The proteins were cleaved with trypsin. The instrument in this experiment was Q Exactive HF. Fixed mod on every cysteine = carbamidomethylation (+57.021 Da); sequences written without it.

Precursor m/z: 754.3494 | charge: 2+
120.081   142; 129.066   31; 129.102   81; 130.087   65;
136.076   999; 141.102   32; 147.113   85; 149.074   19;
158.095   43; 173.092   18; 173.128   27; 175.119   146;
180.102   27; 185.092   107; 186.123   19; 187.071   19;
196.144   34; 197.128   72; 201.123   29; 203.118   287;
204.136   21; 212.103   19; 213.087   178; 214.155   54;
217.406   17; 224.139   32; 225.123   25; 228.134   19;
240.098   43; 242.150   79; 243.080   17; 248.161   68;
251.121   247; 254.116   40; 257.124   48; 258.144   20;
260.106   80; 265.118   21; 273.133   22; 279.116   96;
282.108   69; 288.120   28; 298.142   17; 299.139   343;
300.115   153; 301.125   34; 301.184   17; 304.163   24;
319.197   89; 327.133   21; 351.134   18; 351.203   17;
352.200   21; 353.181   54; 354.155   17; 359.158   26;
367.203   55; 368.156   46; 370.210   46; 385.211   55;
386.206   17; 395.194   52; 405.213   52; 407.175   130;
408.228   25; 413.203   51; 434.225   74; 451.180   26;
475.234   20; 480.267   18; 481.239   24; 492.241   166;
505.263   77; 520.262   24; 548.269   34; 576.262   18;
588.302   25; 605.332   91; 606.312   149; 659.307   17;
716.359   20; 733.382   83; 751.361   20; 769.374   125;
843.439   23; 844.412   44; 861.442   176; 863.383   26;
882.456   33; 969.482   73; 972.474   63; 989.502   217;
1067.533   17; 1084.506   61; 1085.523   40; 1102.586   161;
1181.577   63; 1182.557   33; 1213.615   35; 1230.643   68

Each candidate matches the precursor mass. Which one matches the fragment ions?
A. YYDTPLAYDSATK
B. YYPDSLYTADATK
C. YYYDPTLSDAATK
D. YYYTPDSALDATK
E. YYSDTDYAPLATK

Choice B, YYPDSLYTADATK.

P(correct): 0.99
Explained peaks: 136.076 [Y immonium]; 299.139 [a2]; 606.312 [y6]; 769.374 [y7]; 319.197 [y3]; 147.113 [y1]; 129.102 [y1-H2O]; 505.263 [y5]; 434.225 [y4]; 969.482 [y9]; 248.161 [y2]; 130.087 [y1-NH3]; 1181.577 [y11]; 1084.506 [y10]; 413.203 [int(PDSL)]; 882.456 [y8]; 288.120 [int(TAD)]; 359.158 [int(TADA)]; 451.180 [int(YTAD)]; 588.302 [y6-H2O]; 327.133 [b2]; 751.361 [y7-H2O]; 301.184 [y3-H2O]
Probable second peptide in the scan: FMQLQQQISTER/2 at m/z 754.88, with 175.119 [y1]; 279.116 [b2]; 304.163 [y2]; 405.213 [y3]; 407.175 [b3]; 492.241 [y4]; 520.262 [b4]; 733.382 [y6]; 861.442 [y7]; 989.502 [y8]; 1102.586 [y9]; 1230.643 [y10]